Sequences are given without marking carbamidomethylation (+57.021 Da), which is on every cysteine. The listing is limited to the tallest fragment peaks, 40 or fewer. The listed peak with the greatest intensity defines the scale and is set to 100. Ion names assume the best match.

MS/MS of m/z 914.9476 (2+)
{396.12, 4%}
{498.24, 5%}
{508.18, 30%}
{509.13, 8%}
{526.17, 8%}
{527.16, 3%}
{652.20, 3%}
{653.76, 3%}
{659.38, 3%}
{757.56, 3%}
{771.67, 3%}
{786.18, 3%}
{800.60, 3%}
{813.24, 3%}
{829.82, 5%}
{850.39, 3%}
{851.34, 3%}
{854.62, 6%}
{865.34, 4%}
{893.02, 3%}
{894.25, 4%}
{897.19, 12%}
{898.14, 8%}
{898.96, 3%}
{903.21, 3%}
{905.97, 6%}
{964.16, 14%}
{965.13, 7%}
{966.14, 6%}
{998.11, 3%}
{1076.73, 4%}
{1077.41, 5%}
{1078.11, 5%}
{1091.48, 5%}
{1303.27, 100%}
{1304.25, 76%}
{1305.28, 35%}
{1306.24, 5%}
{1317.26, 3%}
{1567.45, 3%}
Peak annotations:
m/z 964.16: y9
m/z 1077.41: y10 +I
m/z 1303.27: y12 +PE
m/z 652.20: y12^2
m/z 829.82: y17^2
m/z 526.17: b7
m/z 865.34: b10 +PEI
m/z 508.18: b7-H2O
m/z 498.24: a7
m/z 905.97: p-H2O^2
m/z 527.16: b7+i
m/z 965.13: y9+i
m/z 1304.25: y12+i
Interpretation: GLGAGGIPEIGMNAAEESR [90%]
Modified residues: none | Molecular formula: C75H125N23O28S | Calculated mass: 1827.8785 Da | Intensity explained: 65% | Cleavages seen: 4 of 18 | From protein: Uncharacterized protein (KP509_04G069200, A0A8T2UWI5) | Location: 187-205 | Species: Ceratopteris richardii

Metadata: Organism of origin: Ceratopteris richardii. Conditions of this sample: run type: fraction series; material: frond extract; extract: native extract, size exclusion chromatography. Proteolysis: trypsin. The instrument in this experiment was Orbitrap Fusion. Fragments were measured at unit resolution, so match them within 0.5 m/z.